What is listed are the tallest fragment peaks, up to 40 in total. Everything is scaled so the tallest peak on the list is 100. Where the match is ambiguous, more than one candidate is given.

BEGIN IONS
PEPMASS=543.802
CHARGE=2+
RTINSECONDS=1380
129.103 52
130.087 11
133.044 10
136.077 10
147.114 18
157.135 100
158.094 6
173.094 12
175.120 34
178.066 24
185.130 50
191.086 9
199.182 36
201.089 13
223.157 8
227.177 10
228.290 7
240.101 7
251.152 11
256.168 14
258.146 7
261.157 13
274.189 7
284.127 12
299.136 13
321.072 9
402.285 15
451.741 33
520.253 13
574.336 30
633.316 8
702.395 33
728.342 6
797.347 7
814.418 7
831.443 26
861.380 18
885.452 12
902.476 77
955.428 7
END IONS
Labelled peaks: 175.12 is y(1) +R | 274.19 is y(2) +V | 402.29 is y(3) +K | 574.34 is y(5) +GD | 702.40 is y(6) +Q | 831.44 is y(7) +E | 902.48 is y(8) +A | 451.74 is y(8)++ | 185.13 is b(2) +AI | 256.17 is b(3) +A | 158.09 is y(1)-NH3 | 814.42 is y(7)-NH3 | 885.45 is y(8)-NH3 | 157.14 is a(2) | 173.09 is internal AE-CO | 201.09 is internal AE
Leading candidate: AIAEQGDKVR (confidence 99%)
Modified residues: none
Theoretical neutral mass: 1085.5829 Da
Share of listed intensity explained: 59%
Neutral mass: 1085.589 Da
Order taken from the database: A1-I2, G6-D7

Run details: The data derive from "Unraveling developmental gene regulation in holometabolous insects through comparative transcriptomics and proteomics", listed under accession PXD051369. The origin of the sample is Bombyx mori. Peptides were generated by digestion with trypsin. How were the spectra acquired? On Orbitrap Exploris 480, using HCD.